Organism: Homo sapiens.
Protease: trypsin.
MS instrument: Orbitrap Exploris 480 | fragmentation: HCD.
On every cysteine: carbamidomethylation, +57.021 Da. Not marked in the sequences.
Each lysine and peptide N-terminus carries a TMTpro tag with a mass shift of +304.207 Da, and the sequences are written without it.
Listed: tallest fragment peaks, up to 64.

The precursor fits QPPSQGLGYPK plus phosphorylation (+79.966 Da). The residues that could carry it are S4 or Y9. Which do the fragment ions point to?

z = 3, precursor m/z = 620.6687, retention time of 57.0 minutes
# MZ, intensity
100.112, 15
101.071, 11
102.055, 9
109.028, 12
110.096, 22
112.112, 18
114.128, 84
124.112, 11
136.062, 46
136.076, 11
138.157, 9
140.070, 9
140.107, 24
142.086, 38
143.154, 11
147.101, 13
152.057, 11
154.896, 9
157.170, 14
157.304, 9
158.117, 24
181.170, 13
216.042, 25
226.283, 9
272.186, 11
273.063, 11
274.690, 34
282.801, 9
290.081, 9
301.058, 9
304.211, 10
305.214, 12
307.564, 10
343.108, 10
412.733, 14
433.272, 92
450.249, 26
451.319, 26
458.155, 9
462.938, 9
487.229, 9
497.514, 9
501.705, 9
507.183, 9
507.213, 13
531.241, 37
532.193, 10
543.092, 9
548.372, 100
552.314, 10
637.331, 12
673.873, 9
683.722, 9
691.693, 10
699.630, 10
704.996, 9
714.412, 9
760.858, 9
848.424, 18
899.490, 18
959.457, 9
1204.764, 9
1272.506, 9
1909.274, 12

The ions b4 at 714.412, y4 at 848.424 and b6 at 899.490 fit Y9 and not S4. Y9 bears the modification, and the peptide is QPPSQGLGY(ph)PK.

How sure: 99%
Peak annotations:
101.071	imm. Q
136.076	imm. Y
216.042	imm. Y(ph)
274.690	y2++
305.214	tag ion
433.272	b1
451.319	y1
548.372	y2
714.412	b4
848.424	y4
899.490	b6